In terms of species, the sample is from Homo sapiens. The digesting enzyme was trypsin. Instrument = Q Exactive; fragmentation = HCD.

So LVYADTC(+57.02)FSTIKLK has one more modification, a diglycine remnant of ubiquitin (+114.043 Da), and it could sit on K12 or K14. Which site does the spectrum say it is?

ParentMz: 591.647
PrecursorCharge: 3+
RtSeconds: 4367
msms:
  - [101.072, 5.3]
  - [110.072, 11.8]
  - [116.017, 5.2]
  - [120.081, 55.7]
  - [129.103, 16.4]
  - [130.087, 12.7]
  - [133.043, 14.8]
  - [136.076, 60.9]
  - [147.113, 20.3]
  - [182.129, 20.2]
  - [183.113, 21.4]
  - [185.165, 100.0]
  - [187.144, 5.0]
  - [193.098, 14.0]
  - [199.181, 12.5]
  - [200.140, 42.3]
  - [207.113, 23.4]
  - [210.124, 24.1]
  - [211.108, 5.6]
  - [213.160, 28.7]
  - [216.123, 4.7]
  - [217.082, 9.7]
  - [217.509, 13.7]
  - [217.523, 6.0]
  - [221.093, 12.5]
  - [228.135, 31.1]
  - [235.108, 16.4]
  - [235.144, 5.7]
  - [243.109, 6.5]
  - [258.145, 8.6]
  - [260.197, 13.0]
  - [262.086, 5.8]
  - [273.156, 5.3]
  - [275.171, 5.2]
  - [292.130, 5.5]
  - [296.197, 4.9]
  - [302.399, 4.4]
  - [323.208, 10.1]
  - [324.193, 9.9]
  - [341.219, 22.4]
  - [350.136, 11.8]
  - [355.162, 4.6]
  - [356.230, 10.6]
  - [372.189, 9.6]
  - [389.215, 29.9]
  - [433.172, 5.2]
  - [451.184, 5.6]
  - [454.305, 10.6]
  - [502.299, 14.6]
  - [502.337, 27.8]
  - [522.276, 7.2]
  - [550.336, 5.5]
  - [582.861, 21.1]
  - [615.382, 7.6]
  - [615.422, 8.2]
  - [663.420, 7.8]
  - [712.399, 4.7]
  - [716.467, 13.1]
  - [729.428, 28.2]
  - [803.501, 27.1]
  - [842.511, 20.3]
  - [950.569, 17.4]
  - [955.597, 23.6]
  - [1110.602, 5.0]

The ions y1 at 147.113 and y2 at 260.197 fit K12 and not K14. K12 carries the modification: LVYADTC(+57.02)FSTIK(+114.04)LK.

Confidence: 99%
Peak labels: immonium F at 120.081 | y1-18 at 129.103 | y1-17 at 130.087 | immonium C(cam) at 133.043 | immonium Y at 136.076 | y1 at 147.113 | a2 at 185.165 | b2 at 213.160 | y2 at 260.197 | YAD internal at 350.136 | YADT internal at 451.184 | y3 at 502.337 | y4 at 615.422 | y5 at 716.467 | y6 at 803.501 | y7 at 950.569 | y8 at 1110.602
Likely also present: QVIINLINQK [z=2] - b2 at 228.135 | y2 at 275.171 | b3 at 341.219 | y3 at 389.215 | b4 at 454.305 | y4 at 502.299 | y5 at 615.382 | y6 at 729.428 | y7 at 842.511 | y8 at 955.597